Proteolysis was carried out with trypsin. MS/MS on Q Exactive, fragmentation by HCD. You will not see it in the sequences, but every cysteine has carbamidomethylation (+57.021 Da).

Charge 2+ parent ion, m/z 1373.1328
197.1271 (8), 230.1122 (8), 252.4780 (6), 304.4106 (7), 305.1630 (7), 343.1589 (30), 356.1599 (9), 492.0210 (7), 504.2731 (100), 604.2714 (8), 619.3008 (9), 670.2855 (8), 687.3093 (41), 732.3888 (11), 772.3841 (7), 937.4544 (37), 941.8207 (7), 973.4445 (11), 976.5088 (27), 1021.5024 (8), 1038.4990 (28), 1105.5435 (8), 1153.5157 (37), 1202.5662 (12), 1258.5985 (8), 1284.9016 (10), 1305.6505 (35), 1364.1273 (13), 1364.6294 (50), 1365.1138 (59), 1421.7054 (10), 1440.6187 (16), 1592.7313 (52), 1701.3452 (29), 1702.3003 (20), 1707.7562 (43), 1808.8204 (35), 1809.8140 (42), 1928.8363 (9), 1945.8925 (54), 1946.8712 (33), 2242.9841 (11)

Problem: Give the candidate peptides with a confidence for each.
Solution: NDILCAIHTN[+0.9840]GDDSIEMILDSIER (confidence 99%)

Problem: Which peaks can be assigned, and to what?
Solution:
ion	m/z
b3+	343.1589
y4+	504.2731
y5+	619.3008
b6-NH3+	670.2855
b6+	687.3093
y6+	732.3888
b8+	937.4544
y17++	973.4445
y8+	976.5088
b9+	1038.4990
y9+	1105.5435
b10+	1153.5157
y22++	1258.5985
y11+	1305.6505
parent-H2O++	1364.1273
parent-NH3++	1364.6294
b13+	1440.6187
y14+	1592.7313
y15+	1707.7562
y16+	1808.8204
y16+ M+1	1809.8140
y17-NH3+	1928.8363
y17+	1945.8925

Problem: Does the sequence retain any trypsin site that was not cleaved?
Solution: No missed sites.

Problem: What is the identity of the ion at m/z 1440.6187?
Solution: Ion b13+ is the peak at m/z 1440.6187: the first 13 residues (NDILCAIHTNGDD), charge 1+.

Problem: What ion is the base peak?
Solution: The ion y4+ accounts for m/z 504.2731: the last 4 residues (SIER), charge 1+.